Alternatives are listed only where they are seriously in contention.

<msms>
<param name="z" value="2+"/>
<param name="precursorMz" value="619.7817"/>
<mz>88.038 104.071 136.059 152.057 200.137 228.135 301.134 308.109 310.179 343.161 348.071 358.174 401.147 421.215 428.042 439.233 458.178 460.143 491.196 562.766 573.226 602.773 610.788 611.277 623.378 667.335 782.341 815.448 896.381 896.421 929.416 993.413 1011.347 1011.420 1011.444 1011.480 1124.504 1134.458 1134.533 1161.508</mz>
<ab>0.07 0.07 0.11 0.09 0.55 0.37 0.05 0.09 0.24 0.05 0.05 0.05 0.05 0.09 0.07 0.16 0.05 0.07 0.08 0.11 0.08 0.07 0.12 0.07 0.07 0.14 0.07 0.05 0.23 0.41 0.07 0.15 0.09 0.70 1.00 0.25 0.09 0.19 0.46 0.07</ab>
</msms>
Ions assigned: y2 +YK 310.179, y5 +DIE 667.335, y6 +D 782.341, y8 +DN 1011.420, y9 +L 1124.504, y9^2 562.766, b2 +NL 228.135, b3 +D 343.161, y3-18 421.215, y8-18 993.413, a2 200.137, parent-17^2 611.277, immonium D 88.038
Leading candidate: NLDNDDIEYK
Estimated confidence: 99%
Calculated monoisotopic mass: 1237.5463 Da
Precursor mass error: +2.1 ppm
Share of listed intensity explained: 39%
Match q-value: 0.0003
From protein: Proline--tRNA ligase (proS, Q8X8W2)
Location: 538-547
Observed mass: 1237.549 Da

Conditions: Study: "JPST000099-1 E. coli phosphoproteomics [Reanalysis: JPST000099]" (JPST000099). The specimen is from Escherichia coli. Sample details: extract: phosphopeptide enrichment. Digestion of the proteins employed trypsin. Data acquired on TripleTOF 5600.